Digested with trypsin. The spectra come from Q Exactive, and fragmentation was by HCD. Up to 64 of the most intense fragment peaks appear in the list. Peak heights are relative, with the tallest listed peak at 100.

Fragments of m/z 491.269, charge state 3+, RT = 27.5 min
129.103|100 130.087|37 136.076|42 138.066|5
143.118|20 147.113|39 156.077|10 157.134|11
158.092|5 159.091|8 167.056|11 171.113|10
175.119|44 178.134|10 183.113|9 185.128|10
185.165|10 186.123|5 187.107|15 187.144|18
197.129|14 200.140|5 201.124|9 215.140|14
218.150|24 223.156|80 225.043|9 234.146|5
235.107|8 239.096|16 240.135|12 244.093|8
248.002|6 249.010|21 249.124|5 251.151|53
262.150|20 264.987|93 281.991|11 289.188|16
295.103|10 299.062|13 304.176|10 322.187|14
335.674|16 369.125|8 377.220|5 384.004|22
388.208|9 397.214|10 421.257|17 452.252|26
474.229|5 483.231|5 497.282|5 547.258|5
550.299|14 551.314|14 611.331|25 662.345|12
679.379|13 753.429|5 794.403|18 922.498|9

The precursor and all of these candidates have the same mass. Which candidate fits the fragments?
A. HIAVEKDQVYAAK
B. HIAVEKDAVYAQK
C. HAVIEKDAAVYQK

A

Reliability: 99%
Annotation:
- y1, 147.113
- y2, 218.150
- y3, 289.188
- y4, 452.252
- y5, 551.314
- y6, 679.379
- y7, 794.403
- y8, 922.498
- y11++, 611.331
- b2, 251.151
- b3, 322.187
- b4, 421.257
- b5, 550.299
- b7++, 397.214
- y1-H2O, 129.103
- y1-NH3, 130.087
- y2-H2O, 200.140
- y2-NH3, 201.124
- y6-NH3, 662.345
- b3-H2O, 304.176
- b7-H2O++, 388.208
- a2, 223.156
- int AV-CO, 143.118
- int IA-CO, 157.134
- int AV, 171.113
- int IA, 185.128
- int YA, 235.107
- int DQ, 244.093
- Imm-Y, 136.076